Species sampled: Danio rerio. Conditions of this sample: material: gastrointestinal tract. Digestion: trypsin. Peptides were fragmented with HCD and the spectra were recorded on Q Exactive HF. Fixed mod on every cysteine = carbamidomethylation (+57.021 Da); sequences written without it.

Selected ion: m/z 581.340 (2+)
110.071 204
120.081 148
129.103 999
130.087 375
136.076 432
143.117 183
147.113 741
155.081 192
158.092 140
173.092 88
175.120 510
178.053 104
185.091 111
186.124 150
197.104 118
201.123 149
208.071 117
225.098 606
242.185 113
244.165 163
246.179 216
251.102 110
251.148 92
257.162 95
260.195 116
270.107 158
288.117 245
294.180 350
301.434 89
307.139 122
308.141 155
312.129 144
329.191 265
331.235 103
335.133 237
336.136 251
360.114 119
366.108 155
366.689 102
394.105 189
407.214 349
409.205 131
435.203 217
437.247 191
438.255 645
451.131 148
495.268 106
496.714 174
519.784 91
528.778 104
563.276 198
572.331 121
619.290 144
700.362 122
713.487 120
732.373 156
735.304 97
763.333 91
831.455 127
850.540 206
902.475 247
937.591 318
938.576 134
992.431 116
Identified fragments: 147.113 y1, 260.195 y2, 331.235 y3, 713.487 y7, 850.540 y8, 937.591 y9, 225.098 b2, 312.129 b3, 619.290 b6, 732.373 b7, 366.689 b7++, 831.455 b8, 902.475 b9, 129.103 y1-H2O, 130.087 y1-NH3, 242.185 y2-H2O, 407.214 b8-H2O++, 197.104 a2, 572.331 parent-H2O++, 110.071 immonium H
Peptide call: SHSHAVLVALK
P(correct): 0.99
Chemical formula: C52H88N16O14
Monoisotopic mass: 1160.6666 Da
Matched intensity: 41%
Protein match: Proteasome subunit alpha type (psma1, Q6DGX8)
Location: 40-50
Measured neutral mass: 1160.665 Da